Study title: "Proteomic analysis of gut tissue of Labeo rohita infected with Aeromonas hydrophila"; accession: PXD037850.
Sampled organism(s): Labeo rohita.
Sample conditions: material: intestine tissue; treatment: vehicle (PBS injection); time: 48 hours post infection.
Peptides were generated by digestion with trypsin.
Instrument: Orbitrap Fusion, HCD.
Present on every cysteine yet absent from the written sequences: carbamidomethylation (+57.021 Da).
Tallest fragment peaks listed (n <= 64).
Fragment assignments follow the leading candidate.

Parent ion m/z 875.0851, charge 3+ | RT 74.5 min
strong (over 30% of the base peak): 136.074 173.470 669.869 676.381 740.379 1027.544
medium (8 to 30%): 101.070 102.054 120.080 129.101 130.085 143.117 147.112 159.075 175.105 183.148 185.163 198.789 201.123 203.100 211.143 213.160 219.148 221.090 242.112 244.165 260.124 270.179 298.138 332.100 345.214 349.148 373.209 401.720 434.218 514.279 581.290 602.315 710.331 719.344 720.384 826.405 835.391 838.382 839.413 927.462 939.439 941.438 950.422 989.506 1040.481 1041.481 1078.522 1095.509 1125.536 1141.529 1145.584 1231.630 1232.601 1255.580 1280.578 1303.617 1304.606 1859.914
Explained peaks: y1 +K (147.112); y4 +GTE (434.218); y5 +F (581.290); y6 +E (710.331); y7 +Q (838.382); y8 +T (939.439); y9 +T (1040.481); y10 +T (1141.529); y11 +N (1255.580); b2 +YG (221.090); b3 +Q (349.148); y1-H2O (129.101); y1-NH3 (130.085); y18-H2O++ (950.422); immonium Q (101.070); immonium E (102.054); immonium F (120.080); immonium Y (136.074); y9 isotope (1041.481)
Peptide: YGQPLFQGGTGVYNTTTQEFGTEK
Reliability: high, 90%
Matched intensity: 31%
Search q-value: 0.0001
Taxon: Labeo rohita
Observed mass: 2622.233 Da
Order taken from the database: Y1-G2, P4-Y13, G21-E23